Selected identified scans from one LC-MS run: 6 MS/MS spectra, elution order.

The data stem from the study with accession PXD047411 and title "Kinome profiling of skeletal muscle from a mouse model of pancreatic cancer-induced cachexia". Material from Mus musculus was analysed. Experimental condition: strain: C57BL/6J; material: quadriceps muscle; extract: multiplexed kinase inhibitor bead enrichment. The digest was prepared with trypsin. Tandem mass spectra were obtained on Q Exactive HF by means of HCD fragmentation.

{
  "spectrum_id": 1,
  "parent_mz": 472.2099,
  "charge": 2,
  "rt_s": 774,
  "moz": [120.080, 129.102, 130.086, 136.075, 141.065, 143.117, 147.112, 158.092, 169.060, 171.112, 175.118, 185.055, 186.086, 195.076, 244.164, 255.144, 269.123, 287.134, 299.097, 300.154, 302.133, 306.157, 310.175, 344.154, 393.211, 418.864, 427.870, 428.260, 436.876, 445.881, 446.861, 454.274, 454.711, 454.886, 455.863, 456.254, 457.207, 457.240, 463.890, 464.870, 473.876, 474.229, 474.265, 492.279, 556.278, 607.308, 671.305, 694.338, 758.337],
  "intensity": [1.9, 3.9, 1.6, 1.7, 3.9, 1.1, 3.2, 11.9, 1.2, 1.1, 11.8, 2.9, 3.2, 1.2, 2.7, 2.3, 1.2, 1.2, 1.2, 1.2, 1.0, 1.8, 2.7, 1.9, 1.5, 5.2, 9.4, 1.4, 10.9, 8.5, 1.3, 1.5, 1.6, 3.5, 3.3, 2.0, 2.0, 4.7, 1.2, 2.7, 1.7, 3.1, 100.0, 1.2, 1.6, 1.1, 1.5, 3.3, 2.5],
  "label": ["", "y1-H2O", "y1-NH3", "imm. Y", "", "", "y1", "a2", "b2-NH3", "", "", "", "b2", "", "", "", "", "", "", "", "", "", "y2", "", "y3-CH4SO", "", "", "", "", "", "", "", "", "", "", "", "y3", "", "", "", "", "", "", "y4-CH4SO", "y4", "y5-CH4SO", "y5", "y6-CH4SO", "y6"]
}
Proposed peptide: NASDVM(+15.99)YK
How sure: fairly high, 90%
Precursor neutral mass: 942.405 Da

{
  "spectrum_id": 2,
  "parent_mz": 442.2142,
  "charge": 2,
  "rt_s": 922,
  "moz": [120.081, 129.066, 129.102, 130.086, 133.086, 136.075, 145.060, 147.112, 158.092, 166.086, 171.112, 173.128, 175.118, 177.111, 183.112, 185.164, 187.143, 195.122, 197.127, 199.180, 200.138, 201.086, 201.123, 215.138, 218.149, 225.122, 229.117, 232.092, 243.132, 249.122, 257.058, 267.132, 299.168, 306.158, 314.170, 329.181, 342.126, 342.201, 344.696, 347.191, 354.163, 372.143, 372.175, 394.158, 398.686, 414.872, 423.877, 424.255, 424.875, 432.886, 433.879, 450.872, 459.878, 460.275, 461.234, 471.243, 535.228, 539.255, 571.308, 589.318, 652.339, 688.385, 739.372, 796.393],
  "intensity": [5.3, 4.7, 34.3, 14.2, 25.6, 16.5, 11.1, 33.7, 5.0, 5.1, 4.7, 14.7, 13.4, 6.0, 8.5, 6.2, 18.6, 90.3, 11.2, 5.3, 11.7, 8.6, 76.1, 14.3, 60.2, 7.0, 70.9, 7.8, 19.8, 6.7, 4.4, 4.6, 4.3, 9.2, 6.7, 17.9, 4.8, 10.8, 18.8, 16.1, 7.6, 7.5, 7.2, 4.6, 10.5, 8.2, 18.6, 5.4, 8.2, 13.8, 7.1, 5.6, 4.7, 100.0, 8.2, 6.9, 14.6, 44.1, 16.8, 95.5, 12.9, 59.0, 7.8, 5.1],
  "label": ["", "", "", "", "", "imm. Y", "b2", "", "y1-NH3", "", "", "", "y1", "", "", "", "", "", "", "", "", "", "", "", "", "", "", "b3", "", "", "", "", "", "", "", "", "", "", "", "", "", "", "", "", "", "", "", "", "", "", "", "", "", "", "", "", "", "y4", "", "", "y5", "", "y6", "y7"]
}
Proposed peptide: SGSISNYR
How sure: fairly high, 90%
Precursor neutral mass: 882.414 Da

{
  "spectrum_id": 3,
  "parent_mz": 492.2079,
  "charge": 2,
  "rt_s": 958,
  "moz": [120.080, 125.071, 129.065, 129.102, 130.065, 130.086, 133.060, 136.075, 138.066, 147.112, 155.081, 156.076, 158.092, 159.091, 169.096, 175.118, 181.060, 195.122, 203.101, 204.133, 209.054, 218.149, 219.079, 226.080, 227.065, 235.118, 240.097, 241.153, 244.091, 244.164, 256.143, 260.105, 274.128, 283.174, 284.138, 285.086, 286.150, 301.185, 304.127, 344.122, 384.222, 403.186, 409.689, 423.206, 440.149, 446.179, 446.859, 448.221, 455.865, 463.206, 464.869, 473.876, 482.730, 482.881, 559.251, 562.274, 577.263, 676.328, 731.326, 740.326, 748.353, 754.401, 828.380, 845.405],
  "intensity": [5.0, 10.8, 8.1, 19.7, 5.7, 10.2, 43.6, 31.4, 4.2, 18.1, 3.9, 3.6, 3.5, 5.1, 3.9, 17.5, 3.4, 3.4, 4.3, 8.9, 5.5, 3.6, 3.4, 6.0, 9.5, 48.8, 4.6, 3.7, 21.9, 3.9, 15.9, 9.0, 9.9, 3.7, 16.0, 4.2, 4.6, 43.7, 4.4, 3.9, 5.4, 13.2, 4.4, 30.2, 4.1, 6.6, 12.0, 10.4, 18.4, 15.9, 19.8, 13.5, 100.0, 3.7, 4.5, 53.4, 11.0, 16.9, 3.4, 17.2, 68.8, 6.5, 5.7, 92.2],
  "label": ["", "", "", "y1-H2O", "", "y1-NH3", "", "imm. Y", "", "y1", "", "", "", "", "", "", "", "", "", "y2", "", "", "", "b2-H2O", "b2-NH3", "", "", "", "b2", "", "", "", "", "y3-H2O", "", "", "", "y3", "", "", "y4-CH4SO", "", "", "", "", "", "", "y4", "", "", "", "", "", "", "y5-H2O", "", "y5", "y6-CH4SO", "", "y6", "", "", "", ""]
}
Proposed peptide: DQYEM(+15.99)PGK
How sure: high, 99%
Precursor neutral mass: 982.401 Da
Probably mixed in: HPWVC(+57.02)QR [z=2] - 175.118 -> y1, 235.118 -> b2, 463.206 -> y3, 562.274 -> y4, 748.353 -> y5, 845.405 -> y6

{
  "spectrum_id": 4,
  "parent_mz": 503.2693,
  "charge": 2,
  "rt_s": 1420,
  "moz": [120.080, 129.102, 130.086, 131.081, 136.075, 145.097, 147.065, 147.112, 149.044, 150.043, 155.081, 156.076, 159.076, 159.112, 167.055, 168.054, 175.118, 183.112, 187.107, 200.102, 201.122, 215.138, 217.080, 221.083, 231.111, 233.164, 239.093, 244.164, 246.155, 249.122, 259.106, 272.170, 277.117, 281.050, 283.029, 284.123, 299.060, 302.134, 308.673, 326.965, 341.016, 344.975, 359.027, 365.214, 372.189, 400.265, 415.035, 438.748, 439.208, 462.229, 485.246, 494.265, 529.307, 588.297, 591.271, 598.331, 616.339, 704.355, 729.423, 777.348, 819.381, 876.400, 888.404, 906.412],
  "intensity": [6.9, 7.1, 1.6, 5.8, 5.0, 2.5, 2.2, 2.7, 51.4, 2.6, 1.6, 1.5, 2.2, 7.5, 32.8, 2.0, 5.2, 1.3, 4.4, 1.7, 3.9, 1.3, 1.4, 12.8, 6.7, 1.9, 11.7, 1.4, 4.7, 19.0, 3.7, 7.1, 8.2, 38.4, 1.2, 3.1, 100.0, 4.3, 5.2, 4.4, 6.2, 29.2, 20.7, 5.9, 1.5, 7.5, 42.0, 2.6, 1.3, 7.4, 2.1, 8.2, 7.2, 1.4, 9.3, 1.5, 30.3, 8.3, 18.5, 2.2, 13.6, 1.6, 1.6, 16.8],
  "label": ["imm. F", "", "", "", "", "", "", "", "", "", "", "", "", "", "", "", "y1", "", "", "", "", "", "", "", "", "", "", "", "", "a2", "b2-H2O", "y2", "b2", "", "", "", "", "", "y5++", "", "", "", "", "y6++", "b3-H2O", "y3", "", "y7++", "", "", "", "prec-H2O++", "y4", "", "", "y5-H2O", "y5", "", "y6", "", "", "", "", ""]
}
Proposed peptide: EFLSEKPR
How sure: high, 99%
Precursor neutral mass: 1004.524 Da
Probably mixed in: VSDLESEAR [z=2] - 187.107 -> b2, 246.155 -> y2, 302.134 -> b3, 462.229 -> y4, 591.271 -> y5, 704.355 -> y6, 819.381 -> y7, 906.412 -> y8

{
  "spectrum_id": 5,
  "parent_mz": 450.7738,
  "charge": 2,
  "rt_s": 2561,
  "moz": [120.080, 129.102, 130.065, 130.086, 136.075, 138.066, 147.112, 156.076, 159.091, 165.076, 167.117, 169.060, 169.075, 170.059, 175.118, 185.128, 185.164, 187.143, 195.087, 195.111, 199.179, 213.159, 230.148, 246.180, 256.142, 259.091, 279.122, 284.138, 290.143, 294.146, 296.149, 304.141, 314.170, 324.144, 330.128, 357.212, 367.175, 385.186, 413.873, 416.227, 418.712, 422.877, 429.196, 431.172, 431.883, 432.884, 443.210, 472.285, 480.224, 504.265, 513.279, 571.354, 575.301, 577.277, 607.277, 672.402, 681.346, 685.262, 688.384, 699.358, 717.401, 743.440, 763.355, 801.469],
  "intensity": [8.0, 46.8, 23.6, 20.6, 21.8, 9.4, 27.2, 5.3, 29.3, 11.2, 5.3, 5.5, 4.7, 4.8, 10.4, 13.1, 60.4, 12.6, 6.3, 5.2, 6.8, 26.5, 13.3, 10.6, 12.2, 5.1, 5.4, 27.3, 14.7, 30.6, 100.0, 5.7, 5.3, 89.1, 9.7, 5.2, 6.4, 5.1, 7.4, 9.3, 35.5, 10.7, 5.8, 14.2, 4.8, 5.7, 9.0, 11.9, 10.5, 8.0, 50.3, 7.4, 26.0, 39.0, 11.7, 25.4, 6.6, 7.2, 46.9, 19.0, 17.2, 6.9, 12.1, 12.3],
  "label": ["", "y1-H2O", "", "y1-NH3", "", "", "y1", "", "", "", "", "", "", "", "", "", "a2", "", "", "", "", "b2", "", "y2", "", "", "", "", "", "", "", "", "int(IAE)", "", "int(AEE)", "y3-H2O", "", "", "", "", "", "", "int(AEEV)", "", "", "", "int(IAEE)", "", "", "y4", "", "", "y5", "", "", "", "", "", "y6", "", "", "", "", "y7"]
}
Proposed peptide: VLIAEEVK
How sure: high, 99%
Precursor neutral mass: 899.533 Da

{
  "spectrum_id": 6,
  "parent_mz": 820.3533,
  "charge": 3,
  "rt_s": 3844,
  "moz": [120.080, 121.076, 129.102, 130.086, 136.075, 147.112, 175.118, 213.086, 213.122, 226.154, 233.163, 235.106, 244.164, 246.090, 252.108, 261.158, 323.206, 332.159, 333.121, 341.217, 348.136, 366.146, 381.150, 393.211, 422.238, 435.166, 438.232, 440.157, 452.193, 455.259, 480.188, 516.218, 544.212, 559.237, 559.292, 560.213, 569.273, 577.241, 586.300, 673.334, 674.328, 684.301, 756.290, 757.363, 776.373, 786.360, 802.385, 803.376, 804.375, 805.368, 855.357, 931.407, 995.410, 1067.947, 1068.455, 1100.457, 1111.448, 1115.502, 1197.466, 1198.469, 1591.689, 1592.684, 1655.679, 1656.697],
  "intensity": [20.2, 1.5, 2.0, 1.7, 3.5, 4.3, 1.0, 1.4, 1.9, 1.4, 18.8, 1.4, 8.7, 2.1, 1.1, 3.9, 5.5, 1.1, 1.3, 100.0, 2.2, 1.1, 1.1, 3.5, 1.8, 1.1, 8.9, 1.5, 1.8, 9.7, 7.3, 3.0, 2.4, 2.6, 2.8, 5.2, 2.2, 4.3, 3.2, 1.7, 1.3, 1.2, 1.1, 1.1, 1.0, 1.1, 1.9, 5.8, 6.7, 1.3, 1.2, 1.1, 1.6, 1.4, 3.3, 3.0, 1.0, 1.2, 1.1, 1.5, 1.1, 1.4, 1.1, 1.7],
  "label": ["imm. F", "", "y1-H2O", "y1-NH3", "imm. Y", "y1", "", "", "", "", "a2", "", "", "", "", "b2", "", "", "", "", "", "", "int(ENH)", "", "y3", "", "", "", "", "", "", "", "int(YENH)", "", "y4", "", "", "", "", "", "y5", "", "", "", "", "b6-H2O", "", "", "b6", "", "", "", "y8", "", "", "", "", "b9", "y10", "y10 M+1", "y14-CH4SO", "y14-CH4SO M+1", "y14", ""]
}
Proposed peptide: FIYENHPDVFSDSSM(+15.99)DHFQK
How sure: fairly high, 90%
Precursor neutral mass: 2458.038 Da